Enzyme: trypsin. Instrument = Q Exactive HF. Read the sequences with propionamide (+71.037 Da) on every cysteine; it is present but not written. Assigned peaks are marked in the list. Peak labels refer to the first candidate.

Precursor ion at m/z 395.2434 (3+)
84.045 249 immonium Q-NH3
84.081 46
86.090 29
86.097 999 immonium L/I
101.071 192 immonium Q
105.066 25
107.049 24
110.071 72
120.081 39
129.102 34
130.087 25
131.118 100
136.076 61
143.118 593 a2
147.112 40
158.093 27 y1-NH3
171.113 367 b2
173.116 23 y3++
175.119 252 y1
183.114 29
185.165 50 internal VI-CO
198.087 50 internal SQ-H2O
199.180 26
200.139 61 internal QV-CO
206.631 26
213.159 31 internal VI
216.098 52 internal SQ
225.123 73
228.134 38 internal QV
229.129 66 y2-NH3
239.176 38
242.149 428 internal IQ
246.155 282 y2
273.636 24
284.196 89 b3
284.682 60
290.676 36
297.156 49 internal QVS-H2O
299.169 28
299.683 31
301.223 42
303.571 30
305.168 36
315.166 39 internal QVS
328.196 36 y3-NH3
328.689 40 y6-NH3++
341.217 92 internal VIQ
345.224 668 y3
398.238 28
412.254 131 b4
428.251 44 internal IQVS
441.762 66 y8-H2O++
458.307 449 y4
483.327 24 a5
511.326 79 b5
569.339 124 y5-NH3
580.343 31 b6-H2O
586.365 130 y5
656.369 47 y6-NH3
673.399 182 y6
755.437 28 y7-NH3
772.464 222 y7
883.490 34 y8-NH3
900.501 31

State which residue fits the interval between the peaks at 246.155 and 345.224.
The residue matching the gap of 99.069 is valine (V), residue mass 99.068.

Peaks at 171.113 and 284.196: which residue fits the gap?
Peak-to-peak difference 113.083; matches leucine or isoleucine (L/I), residue mass 113.084.

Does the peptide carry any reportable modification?
Nope.

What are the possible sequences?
{"AVIQVSQIVAR": 0.99}

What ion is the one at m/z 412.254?
At m/z 412.254: b4, corresponding to the first 4 residues (AVIQ), charge 1+.